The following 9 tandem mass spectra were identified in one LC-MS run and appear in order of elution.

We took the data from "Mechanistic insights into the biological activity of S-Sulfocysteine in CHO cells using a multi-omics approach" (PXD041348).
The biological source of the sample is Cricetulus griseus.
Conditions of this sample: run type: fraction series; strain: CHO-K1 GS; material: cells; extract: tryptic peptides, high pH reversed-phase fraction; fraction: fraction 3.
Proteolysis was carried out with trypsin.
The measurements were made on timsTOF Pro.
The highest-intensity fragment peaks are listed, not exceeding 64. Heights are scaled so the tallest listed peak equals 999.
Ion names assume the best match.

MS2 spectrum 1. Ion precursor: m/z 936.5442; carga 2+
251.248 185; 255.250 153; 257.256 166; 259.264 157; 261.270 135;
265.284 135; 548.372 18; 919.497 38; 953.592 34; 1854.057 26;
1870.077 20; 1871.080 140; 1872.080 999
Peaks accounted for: {"548.372": "y2 +PK[TMTpro]", "919.497": "y5 +PC[Carbamidomethyl]N", "953.592": "b3 +[TMTpro]-TK[TMTpro]D", "1872.080": "parent"}
Proposed peptide: [TMTpro]-TK[TMTpro]DPC[Carbamidomethyl]NPK[TMTpro] (90%)
Calculated monoisotopic mass: 1871.0757 Da
Order not fixed by the main ion series: T1-D3, P4-N6, P7-K8

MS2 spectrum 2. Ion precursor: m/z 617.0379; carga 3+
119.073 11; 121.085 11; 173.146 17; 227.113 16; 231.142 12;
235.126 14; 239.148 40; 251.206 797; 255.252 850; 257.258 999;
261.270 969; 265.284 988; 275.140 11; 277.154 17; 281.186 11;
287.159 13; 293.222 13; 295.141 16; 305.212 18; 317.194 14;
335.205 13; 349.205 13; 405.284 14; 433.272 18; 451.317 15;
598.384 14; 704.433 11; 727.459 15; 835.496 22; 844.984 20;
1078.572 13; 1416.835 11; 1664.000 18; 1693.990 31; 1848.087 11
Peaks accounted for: {"451.317": "y1 +K[TMTpro]", "598.384": "y2 +F", "1416.835": "y6", "433.272": "b1 +[TMTpro]-Q", "405.284": "a1", "305.212": "intact tag"}
Proposed peptide: [TMTpro]-QK[TMTpro]QEEFK[TMTpro] (90%)
Calculated monoisotopic mass: 1848.0927 Da
Order not fixed by the main ion series: K2-E5

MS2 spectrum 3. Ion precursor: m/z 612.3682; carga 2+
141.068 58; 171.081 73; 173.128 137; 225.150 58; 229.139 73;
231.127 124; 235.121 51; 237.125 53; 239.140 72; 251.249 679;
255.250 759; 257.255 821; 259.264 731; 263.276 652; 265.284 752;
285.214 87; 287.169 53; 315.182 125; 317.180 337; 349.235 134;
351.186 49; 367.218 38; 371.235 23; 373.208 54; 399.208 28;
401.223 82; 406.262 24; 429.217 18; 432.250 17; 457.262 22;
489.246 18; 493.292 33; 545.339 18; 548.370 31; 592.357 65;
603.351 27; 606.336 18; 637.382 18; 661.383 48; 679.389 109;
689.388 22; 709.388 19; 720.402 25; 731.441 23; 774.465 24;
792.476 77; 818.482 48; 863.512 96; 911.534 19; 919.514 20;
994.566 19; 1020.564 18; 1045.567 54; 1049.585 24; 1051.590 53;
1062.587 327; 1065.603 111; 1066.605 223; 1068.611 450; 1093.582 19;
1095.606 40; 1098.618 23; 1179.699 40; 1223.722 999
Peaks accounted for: {"432.250": "y4", "545.339": "y5 +L", "731.441": "y7 +VS", "818.482": "y8 +S", "406.262": "b1 +[TMTpro]-T", "493.292": "b2 +S", "592.357": "b3 +V", "679.389": "b4 +S", "792.476": "b5 +L", "863.512": "b6 +A", "401.223": "y8-NH3(2+)", "661.383": "b4-H2O", "774.465": "b5-H2O", "603.351": "parent-H2O(2+)", "1223.722": "parent"}
Proposed peptide: [TMTpro]-TSVSLAVSR (90%)
Calculated monoisotopic mass: 1222.7206 Da
Order not fixed by the main ion series: V7-R9

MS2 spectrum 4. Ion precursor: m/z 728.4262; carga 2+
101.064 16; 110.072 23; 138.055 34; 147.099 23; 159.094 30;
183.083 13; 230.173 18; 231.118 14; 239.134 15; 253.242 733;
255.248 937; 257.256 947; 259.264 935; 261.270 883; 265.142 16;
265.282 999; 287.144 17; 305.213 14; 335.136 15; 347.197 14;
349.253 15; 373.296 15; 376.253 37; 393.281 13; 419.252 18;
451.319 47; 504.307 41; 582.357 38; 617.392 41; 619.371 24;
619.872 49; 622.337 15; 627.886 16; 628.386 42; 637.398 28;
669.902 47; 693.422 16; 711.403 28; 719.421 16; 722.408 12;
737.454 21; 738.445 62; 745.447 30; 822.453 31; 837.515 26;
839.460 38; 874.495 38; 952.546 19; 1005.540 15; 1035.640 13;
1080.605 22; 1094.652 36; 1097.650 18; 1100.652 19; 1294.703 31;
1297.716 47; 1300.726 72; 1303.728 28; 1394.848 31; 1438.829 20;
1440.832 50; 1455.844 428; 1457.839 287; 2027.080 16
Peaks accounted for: {"451.319": "y1 +K[TMTpro]", "582.357": "y2 +M", "711.403": "y3 +E", "839.460": "y4 +Q", "952.546": "y5 +I", "1080.605": "y6 +Q", "376.253": "b1 +[TMTpro]-A", "504.307": "b2 +Q", "617.392": "b3 +I", "745.447": "b4 +Q", "874.495": "b5 +E", "1005.540": "b6 +M", "719.421": "parent-H2O(2+)", "1455.844": "parent", "305.213": "intact tag"}
Proposed peptide: [TMTpro]-AQIQEMK[TMTpro] (85%)
Calculated monoisotopic mass: 1454.8412 Da
Order not fixed by the main ion series: none

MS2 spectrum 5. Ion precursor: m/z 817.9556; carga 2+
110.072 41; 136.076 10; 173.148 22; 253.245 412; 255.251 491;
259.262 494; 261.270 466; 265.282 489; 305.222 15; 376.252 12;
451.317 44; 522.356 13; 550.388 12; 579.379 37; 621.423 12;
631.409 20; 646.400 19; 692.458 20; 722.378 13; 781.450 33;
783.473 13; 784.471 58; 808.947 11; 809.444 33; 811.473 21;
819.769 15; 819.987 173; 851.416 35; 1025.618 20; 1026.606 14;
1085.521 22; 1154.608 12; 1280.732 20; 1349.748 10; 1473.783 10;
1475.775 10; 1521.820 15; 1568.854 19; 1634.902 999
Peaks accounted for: {"451.317": "y1 +K[TMTpro]", "550.388": "y2 +V", "621.423": "y3 +A", "376.252": "b1 +[TMTpro]-A", "722.378": "b4 +TNM", "851.416": "b5 +E", "1085.521": "b7 +YA", "808.947": "parent-H2O(2+)", "809.444": "parent-NH3(2+)", "1634.902": "parent", "136.076": "imm Y"}
Proposed peptide: [TMTpro]-ATNMEYAVK[TMTpro] (90%)
Calculated monoisotopic mass: 1633.8995 Da
Order not fixed by the main ion series: T2-M4

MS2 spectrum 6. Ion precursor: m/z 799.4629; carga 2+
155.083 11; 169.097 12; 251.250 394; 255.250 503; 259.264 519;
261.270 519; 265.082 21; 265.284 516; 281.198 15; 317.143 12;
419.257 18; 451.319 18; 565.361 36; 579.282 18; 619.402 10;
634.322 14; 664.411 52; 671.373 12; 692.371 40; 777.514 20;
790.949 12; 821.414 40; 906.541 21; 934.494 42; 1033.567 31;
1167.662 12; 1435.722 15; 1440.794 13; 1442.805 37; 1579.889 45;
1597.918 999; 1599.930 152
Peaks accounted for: {"451.319": "y1 +K[TMTpro]", "565.361": "y2 +N", "777.514": "y4 +IV", "419.257": "b1 +[TMTpro]-N", "579.282": "b2 +C[Carbamidomethyl]", "692.371": "b3 +I", "821.414": "b4 +E", "934.494": "b5 +I", "1033.567": "b6 +V", "790.949": "parent-NH3(2+)", "1597.918": "parent"}
Proposed peptide: [TMTpro]-NC[Carbamidomethyl]IEIVNK[TMTpro] (90%)
Calculated monoisotopic mass: 1596.9155 Da
Order not fixed by the main ion series: none

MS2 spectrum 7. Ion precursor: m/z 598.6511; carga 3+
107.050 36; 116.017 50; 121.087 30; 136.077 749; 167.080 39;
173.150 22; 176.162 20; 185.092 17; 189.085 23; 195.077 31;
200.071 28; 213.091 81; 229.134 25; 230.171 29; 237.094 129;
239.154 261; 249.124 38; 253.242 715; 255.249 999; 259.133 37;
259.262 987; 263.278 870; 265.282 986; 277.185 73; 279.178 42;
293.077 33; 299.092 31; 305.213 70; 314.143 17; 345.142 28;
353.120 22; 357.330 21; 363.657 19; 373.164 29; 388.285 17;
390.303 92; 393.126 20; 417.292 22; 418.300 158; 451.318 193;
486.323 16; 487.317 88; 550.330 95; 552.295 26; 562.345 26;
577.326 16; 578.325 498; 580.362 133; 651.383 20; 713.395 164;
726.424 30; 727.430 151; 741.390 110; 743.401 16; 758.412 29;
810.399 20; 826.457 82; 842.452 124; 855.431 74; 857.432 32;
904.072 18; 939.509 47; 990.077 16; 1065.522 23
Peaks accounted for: {"451.318": "y1 +K[TMTpro]", "580.362": "y2 +E", "727.430": "y3 +F", "842.452": "y4 +D", "939.509": "y5 +P", "418.300": "b1 +[TMTpro]-L", "578.325": "b2 +C[Carbamidomethyl]", "741.390": "b3 +Y", "855.431": "b4 +N", "562.345": "y2-H2O", "390.303": "a1", "550.330": "a2", "713.395": "a3", "136.077": "imm Y", "305.213": "intact tag"}
Proposed peptide: [TMTpro]-LC[Carbamidomethyl]YNPDFEK[TMTpro] (99%)
Calculated monoisotopic mass: 1792.9315 Da
Order not fixed by the main ion series: none

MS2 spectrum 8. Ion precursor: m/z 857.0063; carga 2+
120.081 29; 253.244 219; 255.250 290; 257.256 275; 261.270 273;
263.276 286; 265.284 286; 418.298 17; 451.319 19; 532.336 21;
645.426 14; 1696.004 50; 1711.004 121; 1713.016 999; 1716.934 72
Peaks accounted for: {"451.319": "y1 +K[TMTpro]", "418.298": "b1 +[TMTpro]-L", "532.336": "b2 +N", "645.426": "b3 +L", "1713.016": "parent", "120.081": "imm F"}
Proposed peptide: [TMTpro]-LNLGGGGEFIK[TMTpro] (90%)
Calculated monoisotopic mass: 1712.0118 Da
Order not fixed by the main ion series: G4-I10

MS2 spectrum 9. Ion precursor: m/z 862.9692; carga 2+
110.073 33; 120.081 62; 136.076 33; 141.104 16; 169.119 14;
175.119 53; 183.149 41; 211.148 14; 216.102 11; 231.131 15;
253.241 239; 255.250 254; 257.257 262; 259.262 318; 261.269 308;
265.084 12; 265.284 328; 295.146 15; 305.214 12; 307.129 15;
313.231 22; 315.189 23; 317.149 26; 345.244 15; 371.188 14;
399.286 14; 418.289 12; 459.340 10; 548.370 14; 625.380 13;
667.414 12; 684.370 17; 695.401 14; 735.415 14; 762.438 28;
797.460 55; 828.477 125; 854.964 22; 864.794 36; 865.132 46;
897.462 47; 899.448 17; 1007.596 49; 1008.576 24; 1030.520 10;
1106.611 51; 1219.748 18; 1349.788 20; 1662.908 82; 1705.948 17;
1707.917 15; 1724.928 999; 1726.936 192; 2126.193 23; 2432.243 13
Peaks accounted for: {"175.119": "y1 +R", "828.477": "y7", "1030.520": "y9 +SD", "695.401": "b3 +[TMTpro]-YNI", "897.462": "b5 +SD", "667.414": "a3", "1724.928": "parent", "136.076": "imm Y", "305.214": "intact tag"}
Proposed peptide: [TMTpro]-YNISDPLMALQR (90%)
Calculated monoisotopic mass: 1723.9252 Da
Order not fixed by the main ion series: Y1-I3, S4-D5, P6-Q11